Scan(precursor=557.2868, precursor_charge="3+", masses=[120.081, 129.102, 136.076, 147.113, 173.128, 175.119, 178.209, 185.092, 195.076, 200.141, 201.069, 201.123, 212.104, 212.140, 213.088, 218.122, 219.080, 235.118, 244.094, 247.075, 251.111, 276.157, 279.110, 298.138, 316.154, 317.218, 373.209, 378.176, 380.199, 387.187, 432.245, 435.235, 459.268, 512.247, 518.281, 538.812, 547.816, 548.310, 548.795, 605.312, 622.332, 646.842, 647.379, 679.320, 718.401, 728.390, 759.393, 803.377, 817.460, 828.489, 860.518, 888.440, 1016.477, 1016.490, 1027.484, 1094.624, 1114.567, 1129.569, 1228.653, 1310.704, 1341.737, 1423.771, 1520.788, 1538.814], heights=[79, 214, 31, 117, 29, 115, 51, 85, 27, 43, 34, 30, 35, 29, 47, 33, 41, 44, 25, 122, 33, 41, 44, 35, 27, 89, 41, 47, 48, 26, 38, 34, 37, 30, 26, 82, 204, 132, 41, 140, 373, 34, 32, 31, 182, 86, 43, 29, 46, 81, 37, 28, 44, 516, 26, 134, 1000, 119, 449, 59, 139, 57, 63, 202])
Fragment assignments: y(1) at 147.113, y(3) at 317.218, y(4) at 432.245, y(8) at 860.518, y(10) at 1094.624, y(10)^2 at 547.816, y(12) at 1310.704, y(13) at 1423.771, y(14) at 1538.814, b(2) at 247.075, y(1)-18 at 129.102, y(10)-18^2 at 538.812, y(12)-18^2 at 646.842, y(14)-18 at 1520.788, a(2) at 219.080, int(DIS-18) at 298.138, int(DIS) at 316.154, int(TIN[+0.9840]G) at 387.187
Peptide call: MDISEPHTLTIN[+0.9840]GLK (prob. 99%)
Mods: deamidation on N12; Matched intensity: 25%; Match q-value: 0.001; Protein: Serine/threonine-protein phosphatase 1 regulatory subunit 10-like (LOC113501207, A0A7E5WD23); Residues: 101-115

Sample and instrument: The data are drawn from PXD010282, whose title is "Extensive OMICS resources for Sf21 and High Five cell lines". Species listed for the study: Spodoptera frugiperda and Trichoplusia ni. Sample details: strain: High Five; material: cells; extract: tryptic peptides, high pH reversed-phase prefractionated; method: MaxQuant Andromeda peak list, HCD FTMS. Cleavage enzyme: trypsin. Fragment peaks have been charge-reduced to 1+ wherever their charge could be determined.